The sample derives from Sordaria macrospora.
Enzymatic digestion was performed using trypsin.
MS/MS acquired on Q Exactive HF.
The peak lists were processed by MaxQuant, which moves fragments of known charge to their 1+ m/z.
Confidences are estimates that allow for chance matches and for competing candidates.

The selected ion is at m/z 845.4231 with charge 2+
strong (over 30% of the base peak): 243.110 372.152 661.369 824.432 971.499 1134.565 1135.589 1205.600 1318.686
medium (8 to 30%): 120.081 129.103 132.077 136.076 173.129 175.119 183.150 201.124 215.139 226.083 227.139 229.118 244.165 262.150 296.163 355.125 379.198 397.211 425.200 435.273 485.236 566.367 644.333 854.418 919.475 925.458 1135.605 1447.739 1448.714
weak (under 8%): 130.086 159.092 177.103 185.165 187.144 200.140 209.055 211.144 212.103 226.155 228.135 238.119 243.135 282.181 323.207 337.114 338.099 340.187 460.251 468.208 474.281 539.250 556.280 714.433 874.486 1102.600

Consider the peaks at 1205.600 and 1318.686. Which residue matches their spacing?
The interval measures 113.086 and matches leucine or isoleucine (L/I), residue mass 113.084.

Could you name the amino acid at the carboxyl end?
R, that is, arginine.

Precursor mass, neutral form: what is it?
The expression (m/z − 1.00728) × 2 evaluates to 1688.832 Da.

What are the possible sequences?
1. NQELAYFYPELFR, 99%

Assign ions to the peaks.
120.081  imm F
136.076  imm Y
175.119  y(1)
215.139  internal EL-CO
226.083  b(2)-NH3
243.110  b(2)
243.135  internal EL
340.187  internal PEL
355.125  b(3)-NH3
372.152  b(3)
435.273  y(3)
468.208  b(4)-NH3
485.236  b(4)
539.250  b(5)-NH3
556.280  b(5)
661.369  y(5)
824.432  y(6)
971.499  y(7)
1134.565  y(8)
1205.600  y(9)
1318.686  y(10)
1447.739  y(11)

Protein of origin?
Alpha-S1-casein (CSN1S1, P02662, Bos taurus), residues 154 to 166.